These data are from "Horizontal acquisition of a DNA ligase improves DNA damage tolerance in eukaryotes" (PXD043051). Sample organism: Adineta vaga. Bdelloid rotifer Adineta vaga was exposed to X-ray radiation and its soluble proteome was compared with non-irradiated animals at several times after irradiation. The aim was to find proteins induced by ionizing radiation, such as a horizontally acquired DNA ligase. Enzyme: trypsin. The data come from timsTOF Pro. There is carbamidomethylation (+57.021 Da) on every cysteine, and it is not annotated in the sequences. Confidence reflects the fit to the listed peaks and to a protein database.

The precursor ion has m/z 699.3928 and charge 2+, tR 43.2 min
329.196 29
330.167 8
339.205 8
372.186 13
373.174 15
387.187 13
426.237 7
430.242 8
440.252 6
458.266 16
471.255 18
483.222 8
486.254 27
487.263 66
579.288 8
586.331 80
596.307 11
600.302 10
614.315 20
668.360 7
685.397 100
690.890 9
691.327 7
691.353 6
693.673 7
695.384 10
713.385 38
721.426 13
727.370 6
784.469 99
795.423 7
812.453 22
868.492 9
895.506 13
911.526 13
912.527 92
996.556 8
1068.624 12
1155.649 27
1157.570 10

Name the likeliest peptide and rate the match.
{"LESGVQVVVGTPGR": "almost certain"}

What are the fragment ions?
y3 329.196
b3 330.167
internal-SGVQ 372.186
internal-ESGV 373.174
b4 387.187
y4 430.242
b5 486.254
y5 487.263
y6 586.331
b6-H2O 596.307
b6 614.315
y7 685.397
b7 713.385
y8 784.469
b8-NH3 795.423
b8 812.453
y9-NH3 895.506
b9 911.526
y9 912.527
y11 1068.624
y12 1155.649

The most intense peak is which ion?
The ion y7 gives the peak at m/z 685.397; it corresponds to the last 7 residues (VVGTPGR), charge 1+.